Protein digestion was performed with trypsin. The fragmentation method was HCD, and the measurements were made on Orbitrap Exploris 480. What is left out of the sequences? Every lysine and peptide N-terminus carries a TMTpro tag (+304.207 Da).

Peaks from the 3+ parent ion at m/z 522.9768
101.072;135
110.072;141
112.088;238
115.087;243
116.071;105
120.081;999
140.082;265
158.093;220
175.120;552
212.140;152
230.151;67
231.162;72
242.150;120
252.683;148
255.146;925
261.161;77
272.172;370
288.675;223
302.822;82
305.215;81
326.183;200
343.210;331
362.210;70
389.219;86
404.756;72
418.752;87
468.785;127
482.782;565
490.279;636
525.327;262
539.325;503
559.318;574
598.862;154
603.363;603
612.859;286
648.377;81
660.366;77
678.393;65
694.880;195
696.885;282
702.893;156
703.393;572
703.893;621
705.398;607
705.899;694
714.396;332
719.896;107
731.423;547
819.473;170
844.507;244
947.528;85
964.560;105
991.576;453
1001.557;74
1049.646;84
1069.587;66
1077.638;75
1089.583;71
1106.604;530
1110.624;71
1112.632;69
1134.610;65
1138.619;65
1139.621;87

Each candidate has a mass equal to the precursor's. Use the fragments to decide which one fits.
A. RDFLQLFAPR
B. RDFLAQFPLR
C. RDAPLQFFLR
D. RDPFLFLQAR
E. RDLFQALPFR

Option A: RDFLQLFAPR.

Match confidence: almost certain, 99%
Peak labels: Imm-Q at 101.072, Imm-R-NH3 at 112.088, Imm-F at 120.081, y1-NH3 at 158.093, y1 at 175.120, b1^2 at 231.162, internal LQ at 242.150, y2-NH3 at 255.146, internal FL at 261.161, y2 at 272.172, b2^2 at 288.675, whole tag at 305.215, y3-NH3 at 326.183, y3 at 343.210, b3^2 at 362.210, internal FLQ at 389.219, b4^2 at 418.752, b5^2 at 482.782, y4 at 490.279, b6^2 at 539.325, b2-NH3 at 559.318, y5 at 603.363, b7^2 at 612.859, b8^2 at 648.377, b3-H2O at 705.398, y6-NH3 at 714.396, y6 at 731.423, b4-NH3 at 819.473, y7 at 844.507, b5-NH3 at 947.528, b5 at 964.560, y8 at 991.576, a6 at 1049.646, b6 at 1077.638, y9-NH3 at 1089.583, y9 at 1106.604